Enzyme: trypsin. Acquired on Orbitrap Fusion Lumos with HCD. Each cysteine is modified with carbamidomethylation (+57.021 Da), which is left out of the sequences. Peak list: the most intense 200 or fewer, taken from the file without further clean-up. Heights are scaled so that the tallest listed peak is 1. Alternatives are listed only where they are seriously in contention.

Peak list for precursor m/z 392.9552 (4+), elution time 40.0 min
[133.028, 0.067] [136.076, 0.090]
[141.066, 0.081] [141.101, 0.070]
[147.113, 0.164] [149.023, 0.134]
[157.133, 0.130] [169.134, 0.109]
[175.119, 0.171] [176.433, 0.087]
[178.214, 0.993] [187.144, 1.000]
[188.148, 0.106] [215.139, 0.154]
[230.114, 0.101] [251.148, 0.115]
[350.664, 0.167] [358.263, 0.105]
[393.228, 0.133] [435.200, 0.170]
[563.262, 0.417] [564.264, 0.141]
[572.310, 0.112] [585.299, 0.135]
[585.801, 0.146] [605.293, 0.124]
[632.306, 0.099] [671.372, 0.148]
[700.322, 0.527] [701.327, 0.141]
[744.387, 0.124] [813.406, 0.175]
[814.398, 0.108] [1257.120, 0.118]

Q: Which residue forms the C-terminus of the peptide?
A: Arginine, i.e. R.

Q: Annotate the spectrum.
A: 175.119 y1+ +R; 435.200 y3+ +ME; 563.262 y4+ +Q; 700.322 y5+ +H; 350.664 y5++; 813.406 y6+ +L; 585.299 y8++ +NK[GG]; 215.139 b2+ +TL; 187.144 a2+; 188.148 a2+ M+1; 564.264 y4+ M+1; 585.801 y8++ M+1; 701.327 y5+ M+1

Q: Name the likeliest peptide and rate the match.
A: TLANNK[GG]LHQMER
Probability: 0.99
Also possible: none close

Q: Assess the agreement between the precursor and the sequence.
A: m/z calculated: 392.9545. Resulting error: +1.8 ppm.

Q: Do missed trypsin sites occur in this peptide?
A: It has none.

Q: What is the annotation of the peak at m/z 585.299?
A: m/z 585.299 is y8++: the last 8 residues (NKLHQMER), charge 2+.

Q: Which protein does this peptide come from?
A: HAUS augmin-like complex subunit 3 (HAUS3, Q68CZ6), residues 559 to 570.